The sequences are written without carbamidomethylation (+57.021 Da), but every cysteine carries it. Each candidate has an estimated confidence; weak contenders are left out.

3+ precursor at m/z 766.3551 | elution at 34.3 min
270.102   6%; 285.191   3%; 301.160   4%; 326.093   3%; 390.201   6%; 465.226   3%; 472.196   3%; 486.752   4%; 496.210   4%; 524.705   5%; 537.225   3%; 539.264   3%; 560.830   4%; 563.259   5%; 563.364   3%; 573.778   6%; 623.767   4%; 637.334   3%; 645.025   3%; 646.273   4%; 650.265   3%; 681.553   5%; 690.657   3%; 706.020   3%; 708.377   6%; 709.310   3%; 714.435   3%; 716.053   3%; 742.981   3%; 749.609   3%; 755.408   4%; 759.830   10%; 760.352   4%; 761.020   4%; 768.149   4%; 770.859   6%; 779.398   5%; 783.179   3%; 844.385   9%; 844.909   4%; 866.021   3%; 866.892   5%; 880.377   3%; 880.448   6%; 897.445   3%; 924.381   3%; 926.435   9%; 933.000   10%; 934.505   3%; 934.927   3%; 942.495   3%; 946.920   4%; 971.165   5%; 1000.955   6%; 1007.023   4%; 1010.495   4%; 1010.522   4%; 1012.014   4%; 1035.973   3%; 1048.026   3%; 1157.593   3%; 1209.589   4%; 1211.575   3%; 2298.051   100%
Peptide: IDAFYHCPFHETAAVEAYR (confidence 90%)
Chemical formula: C105H145N27O30S
Calculated mass: 2296.0371 Da
Backbone bonds with an ion: 6 of 18
Source protein: D,D-heptose 1,7-bisphosphate phosphatase (CCNA_03731, A0A0H3CCB7)
Peak labels: y5 at 637.334; y6 at 708.377; y7 at 779.398; y7 2+ at 390.201; y8 at 880.448; y10 2+ at 573.778; y14 2+ at 844.385; b11 2+ at 709.310; b12 2+ at 759.830; prec-H2O 3+ at 760.352

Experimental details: This one is from Caulobacter vibrioides NA1000. Conditions of this sample: strain: NA1000; material: whole cells. Enzyme used for proteolysis: trypsin. Instrument | timsTOF Pro.